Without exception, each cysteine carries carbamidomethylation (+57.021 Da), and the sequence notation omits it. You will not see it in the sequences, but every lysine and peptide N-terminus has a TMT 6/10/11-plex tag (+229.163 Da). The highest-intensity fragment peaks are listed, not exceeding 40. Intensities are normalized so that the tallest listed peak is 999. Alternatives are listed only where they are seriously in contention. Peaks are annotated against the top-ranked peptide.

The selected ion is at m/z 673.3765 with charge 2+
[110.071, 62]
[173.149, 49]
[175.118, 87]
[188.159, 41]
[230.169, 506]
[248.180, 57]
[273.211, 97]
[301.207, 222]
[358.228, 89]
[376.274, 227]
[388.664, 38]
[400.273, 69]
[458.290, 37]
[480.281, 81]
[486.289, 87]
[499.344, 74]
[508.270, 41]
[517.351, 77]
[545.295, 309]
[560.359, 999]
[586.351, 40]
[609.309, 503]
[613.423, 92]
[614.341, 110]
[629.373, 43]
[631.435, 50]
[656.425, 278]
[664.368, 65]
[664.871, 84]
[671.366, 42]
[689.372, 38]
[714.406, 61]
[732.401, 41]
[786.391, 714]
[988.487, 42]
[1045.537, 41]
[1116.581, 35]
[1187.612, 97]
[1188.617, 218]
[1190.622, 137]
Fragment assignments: cleaved tag 230.169, a1 273.211, b1 301.207, b2 358.228, y1 376.274, a3 458.290, b3 486.289, y3 560.359, a4 586.351, b4 614.341, precursor-H2O++ 664.368, precursor-H2O++ isotope 664.871, b5 671.366, y5 732.401, b6 786.391, y8 1045.537
Peptide candidates:
1) AGQQGDPSK 99%
Formula: C51[13C]8H98N14[15N]2O19
Precursor mass error: -1.4 ppm
Share of listed intensity explained: 57%
Bonds covered: 7 of 8
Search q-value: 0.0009
Precursor neutral mass: 1344.738 Da
Residues the ladder does not order: P7-S8

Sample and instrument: Species in the dataset: Homo sapiens and Mus musculus. Sample details: method: TMT isobaric labelling, high pH reversed-phase fractionation, nanoLC-MS/MS DDA; fraction: fraction 7. The enzyme used for digestion was trypsin. Fragmentation | HCD.